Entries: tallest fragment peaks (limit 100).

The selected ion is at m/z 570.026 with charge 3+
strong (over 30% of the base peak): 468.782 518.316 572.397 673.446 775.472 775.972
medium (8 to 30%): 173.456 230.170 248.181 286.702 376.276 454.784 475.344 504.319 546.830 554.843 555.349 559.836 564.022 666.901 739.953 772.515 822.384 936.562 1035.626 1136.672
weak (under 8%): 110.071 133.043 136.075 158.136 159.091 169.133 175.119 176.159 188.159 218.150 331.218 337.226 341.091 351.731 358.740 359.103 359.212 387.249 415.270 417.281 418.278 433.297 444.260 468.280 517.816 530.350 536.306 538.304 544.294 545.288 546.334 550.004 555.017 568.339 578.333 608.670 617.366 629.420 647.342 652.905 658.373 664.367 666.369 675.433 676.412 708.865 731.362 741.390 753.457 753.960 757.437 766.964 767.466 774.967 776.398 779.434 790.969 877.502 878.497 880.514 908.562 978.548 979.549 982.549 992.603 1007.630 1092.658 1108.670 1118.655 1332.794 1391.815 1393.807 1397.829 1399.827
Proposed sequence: [TMT6plex]-EK[TMT6plex]GYVTPVK[TMT6plex] 99%
Mods: a TMT 6/10/11-plex tag on the N-terminus, a TMT 6/10/11-plex tag on K2 and a TMT 6/10/11-plex tag on K9
Molecular formula: C71[13C]12H137N14[15N]3O20
Theoretical neutral mass: 1707.0539 Da
Share of listed intensity explained: 45%
Bonds covered: 8 of 8
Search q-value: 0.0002
Precursor neutral mass: 1707.056 Da
Order not fixed by the main ion series: none
Assigned peaks: y1 +K[TMT6plex] = 376.276; y2 +V = 475.344; y3 +P = 572.397; y3^2+ = 286.702; y4 +T = 673.446; y4^2+ = 337.226; y5 +V = 772.515; y7 +GY = 992.603; y8^2+ +K[TMT6plex] = 675.433; b1 +[TMT6plex]-E = 359.212; b2^2+ +K[TMT6plex] = 358.740; b3^2+ +G = 387.249; b4 +Y = 936.562; b4^2+ = 468.782; b5 +V = 1035.626; b5^2+ = 518.316; b6 +T = 1136.672; b7^2+ +P = 617.366; b8 +V = 1332.794; b8^2+ = 666.901; b6-18 = 1118.655; b6-18^2+ = 559.836; a1 = 331.218; a4 = 908.562; a5 = 1007.630; a6 = 1108.670; p-18^3+ = 564.022; Imm-Y = 136.075; cleaved tag = 230.170

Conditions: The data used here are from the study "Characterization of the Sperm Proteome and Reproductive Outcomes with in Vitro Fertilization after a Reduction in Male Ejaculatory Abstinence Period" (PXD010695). The sample derives from Homo sapiens. Sample conditions: material: sperm from semen; clinical group: normal. The digest was prepared with trypsin. Recorded with HCD fragmentation (instrument: Orbitrap Fusion).